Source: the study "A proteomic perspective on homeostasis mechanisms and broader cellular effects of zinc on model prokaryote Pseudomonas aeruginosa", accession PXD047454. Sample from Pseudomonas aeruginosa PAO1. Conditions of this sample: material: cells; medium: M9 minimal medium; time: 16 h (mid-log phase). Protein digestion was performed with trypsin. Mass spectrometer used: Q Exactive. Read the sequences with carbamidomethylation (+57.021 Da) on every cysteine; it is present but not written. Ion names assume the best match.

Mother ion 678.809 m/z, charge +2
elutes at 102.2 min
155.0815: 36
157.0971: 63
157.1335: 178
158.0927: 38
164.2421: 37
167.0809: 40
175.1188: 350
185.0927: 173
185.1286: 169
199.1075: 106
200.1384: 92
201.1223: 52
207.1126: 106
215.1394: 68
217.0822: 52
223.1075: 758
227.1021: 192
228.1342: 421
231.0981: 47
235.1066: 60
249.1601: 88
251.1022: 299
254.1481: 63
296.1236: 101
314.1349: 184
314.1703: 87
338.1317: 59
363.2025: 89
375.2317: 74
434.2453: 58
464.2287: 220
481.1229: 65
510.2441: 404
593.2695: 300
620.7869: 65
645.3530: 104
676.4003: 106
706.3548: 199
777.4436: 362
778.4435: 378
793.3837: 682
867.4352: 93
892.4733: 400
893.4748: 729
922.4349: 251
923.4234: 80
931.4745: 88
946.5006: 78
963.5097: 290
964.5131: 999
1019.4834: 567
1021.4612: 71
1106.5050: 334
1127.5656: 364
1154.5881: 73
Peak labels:
158.0927 → y1-NH3+
175.1188 → y1+
223.1075 → a2+
251.1022 → b2+
296.1236 → int. SPE-H2O
314.1349 → int. SPE
314.1703 → int. LEA
338.1317 → b3+
464.2287 → y4+
510.2441 → y9++
593.2695 → y5+
706.3548 → y6+
793.3837 → y7+
922.4349 → y8+
1019.4834 → y9+
1106.5050 → y10+
Plausible peptides:
  SYSPESLEAMSR, probability 99%
Chemical formula: C56H89N15O22S | Calculated mass: 1355.6027 Da | Matched intensity: 42% | Bond coverage: 8 of 11 | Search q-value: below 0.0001 | Protein: DNA translocase FtsK (ftsK, Q9I0M3) | Residues: 330-341 | Organism: Pseudomonas aeruginosa | Measured neutral mass: 1355.603 Da | Order taken from the database: S1-Y2, A9-S11
Apparently also in the isolation window: GGLYADTSTLTVR [z=2] - b3+ 228.1342, y3+ 375.2317, y6+ 676.4003, y7+ 777.4436, y8+ 892.4733, y9+ 963.5097